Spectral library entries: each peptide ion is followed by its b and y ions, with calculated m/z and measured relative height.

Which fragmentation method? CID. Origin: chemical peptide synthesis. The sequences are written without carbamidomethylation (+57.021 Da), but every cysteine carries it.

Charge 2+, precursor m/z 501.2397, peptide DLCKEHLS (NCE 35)
219.134	12	y2+
229.118	15	b2+
243.121	2	y4++
259.126	1	b4++
307.169	1	y5++
356.193	7	y3+
387.184	45	y6++
389.149	12	b3+
392.176	37	b6++
443.726	44	y7++
448.718	100	b7++
485.235	14	y4+
517.244	2	b4+
613.330	27	y5+
646.286	6	b5+
773.361	43	y6+
783.345	52	b6+
886.445	1	y7+
896.429	3	b7+

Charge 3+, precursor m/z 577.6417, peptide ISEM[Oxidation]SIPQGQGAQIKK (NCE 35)
201.123	5	b2+
258.679	1	y4++
275.208	1	y2+
294.197	1	y5++
322.708	1	y6++
330.166	1	b3+
386.737	1	y7++
388.292	1	y3+
415.248	3	y8++
477.201	3	b4+
479.277	1	y9++
516.350	1	y4+
527.804	82	y10++
564.233	2	b5+
584.346	2	y11++
587.388	1	y5+
627.862	29	y12++
644.409	4	y6+
677.317	5	b6+
701.380	40	y13++
765.901	76	y14++
772.468	1	y7+
774.370	1	b7+
792.906	1	b15++
809.417	100	y15++
829.489	4	y8+
902.429	1	b8+
957.548	1	y9+
959.450	1	b9+
1054.600	5	y10+
1087.509	1	b10+
1167.684	1	y11+
1254.716	1	y12+
1343.626	1	b13+
1456.710	1	b14+

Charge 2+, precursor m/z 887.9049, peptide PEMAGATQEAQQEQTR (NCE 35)
276.167	4	y2+
358.143	20	b3+
404.225	14	y3+
429.180	15	b4+
486.202	7	b5+
495.236	1	y8++
533.268	29	y4+
557.239	13	b6+
658.286	7	b7+
661.326	48	y5+
673.818	1	y12++
709.337	3	y13++
774.857	16	y14++
786.345	15	b8+
789.385	47	y6+
839.378	9	y15++
860.422	78	y7+
915.388	16	b9+
986.425	16	b10+
989.465	64	y8+
1114.483	19	b11+
1117.523	58	y9+
1218.571	100	y10+
1242.542	13	b12+
1289.608	21	y11+
1346.630	70	y12+
1371.584	13	b13+
1417.667	32	y13+
1499.643	9	b14+
1548.707	8	y14+
1600.691	6	b15+
1677.750	1	y15+

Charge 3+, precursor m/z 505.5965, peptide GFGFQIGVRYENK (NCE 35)
147.113	1	y1+
205.097	6	b2+
261.156	1	y2+
262.119	1	b3+
277.134	1	y4++
355.185	1	y5++
390.198	1	y3+
404.719	1	y6++
409.187	1	b4+
433.230	2	y7++
481.764	1	b9++
489.772	2	y8++
537.246	1	b5+
553.801	8	y9++
563.296	1	b10++
627.336	8	y10++
627.817	8	b11++
650.330	1	b6+
655.846	100	y11++
684.838	1	b12++
707.351	1	b7+
709.363	1	y5+
729.380	1	y12++
806.420	1	b8+
808.431	1	y6+
865.453	1	y7+
962.521	1	b9+
1125.584	1	b10+
1254.627	1	b11+

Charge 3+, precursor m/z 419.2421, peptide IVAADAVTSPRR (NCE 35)
175.119	1	y1+
213.160	100	b2+
214.640	13	y3++
258.156	2	y4++
284.197	8	b3+
308.680	1	y5++
331.220	1	y2+
355.234	4	b4+
358.214	2	y6++
393.733	10	y7++
428.273	1	y3+
470.261	2	b5+
486.765	22	y9++
515.305	1	y4+
541.298	1	b6+
541.304	1	b11++
571.817	44	y11++
616.353	1	y5+
640.366	1	b7+
715.421	1	y6+
741.414	1	b8+
828.446	1	b9+

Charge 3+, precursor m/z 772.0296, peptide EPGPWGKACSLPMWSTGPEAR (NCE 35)
246.156	3	y2+
265.140	1	y5++
284.124	1	b3+
359.180	1	y7++
375.199	1	y3+
381.177	1	b4+
412.208	1	b8++
452.220	3	y8++
472.251	27	y4+
492.224	1	b9++
517.740	4	y9++
529.273	32	y5+
535.740	1	b10++
566.266	100	y10++
567.256	16	b5+
592.282	15	b11++
622.808	5	y11++
624.278	2	b6+
630.321	22	y6+
640.808	2	b12++
666.324	3	y12++
706.328	11	b13++
717.353	42	y7+
746.340	4	y13++
752.373	4	b7+
781.858	1	y14++
799.368	6	b14++
823.410	1	b8+
842.884	6	b15++
874.416	7	y16++
893.408	10	b16++
903.432	40	y8+
967.456	1	y17++
970.445	1	b18++
983.440	2	b9+
1015.982	3	y18++
1034.472	24	y9+
1044.493	3	y19++
1070.472	5	b10+
1070.485	5	b20++
1131.525	70	y10+
1183.556	20	b11+
1244.609	1	y11+
1280.609	1	b12+
1331.641	1	y12+
1411.650	1	b13+
1597.729	1	b14+

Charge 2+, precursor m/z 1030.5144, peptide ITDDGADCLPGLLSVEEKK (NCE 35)
330.166	1	b3+
404.250	2	y3+
445.193	2	b4+
502.214	1	b5+
533.293	5	y4+
550.322	1	y10++
573.251	2	b6+
632.361	5	y5+
686.879	4	y12++
688.278	7	b7+
719.393	18	y6+
744.392	2	y13++
779.911	1	y14++
808.422	35	y15++
832.477	16	y7+
848.309	5	b8+
865.935	20	y16++
923.449	7	y17++
945.562	4	y8+
957.462	1	b18++
961.393	11	b9+
973.972	5	y18++
1002.583	7	y9+
1058.446	1	b10+
1099.636	100	y10+
1115.467	1	b11+
1212.720	12	y11+
1228.551	4	b12+
1341.635	5	b13+
1372.750	25	y12+
1428.667	1	b14+
1487.777	10	y13+
1527.736	2	b15+
1558.815	1	y14+
1615.836	4	y15+
1656.779	1	b16+
1730.863	1	y16+
1785.821	1	b17+
1845.890	1	y17+
1913.916	1	b18+
1946.938	1	y18+

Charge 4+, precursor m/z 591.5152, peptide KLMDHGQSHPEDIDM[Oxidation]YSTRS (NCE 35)
182.103	1	y3++
187.117	1	b3++
209.109	1	b5+++
225.619	2	y4++
228.116	1	b6+++
242.186	1	b2+
262.151	2	y2+
299.813	1	b8+++
307.151	6	y5++
313.160	2	b5++
341.671	1	b6++
345.499	2	b9+++
363.199	19	y3+
373.227	1	b3+
380.668	11	y6++
405.700	1	b7++
420.865	3	b11+++
438.182	6	y7++
449.216	1	b8++
450.231	75	y4+
459.207	7	b12+++
488.254	7	b4+
489.545	3	y12+++
494.724	2	y8++
496.902	4	b13+++
517.745	11	b9++
518.556	9	y13+++
535.244	39	b14+++
552.237	2	y9++
561.242	7	y14+++
566.272	7	b10++
580.249	12	y15+++
584.256	26	b15+++
613.294	48	y5+
625.313	3	b5+
630.793	4	b11++
638.610	14	b16+++
664.278	2	y17+++
665.285	13	y11++
667.621	8	b17+++
682.334	1	b6+
688.307	14	b12++
733.814	3	y12++
744.849	16	b13++
745.653	29	y19+++
760.329	4	y6+
777.330	2	y13++
802.362	73	b14++
810.393	5	b7+
841.360	1	y14++
869.870	1	y15++
875.880	100	b15++
897.425	1	b8+
938.400	1	y16++
957.411	5	b16++
988.440	1	y8+
1034.484	1	b9+
1051.451	1	b18++
1103.467	1	y9+
1375.606	1	b12+

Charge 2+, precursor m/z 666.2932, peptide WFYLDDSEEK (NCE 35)
276.155	4	y2+
304.132	1	y5++
334.155	29	b2+
405.198	2	y3+
418.188	1	y7++
492.230	10	y4+
497.218	18	b3+
499.719	2	y8++
573.253	1	y9++
607.257	18	y5+
610.302	6	b4+
722.284	26	y6+
725.329	4	b5+
835.368	40	y7+
840.356	3	b6+
927.388	1	b7+
998.431	100	y8+
1056.431	2	b8+
1145.500	7	y9+
1185.474	2	b9+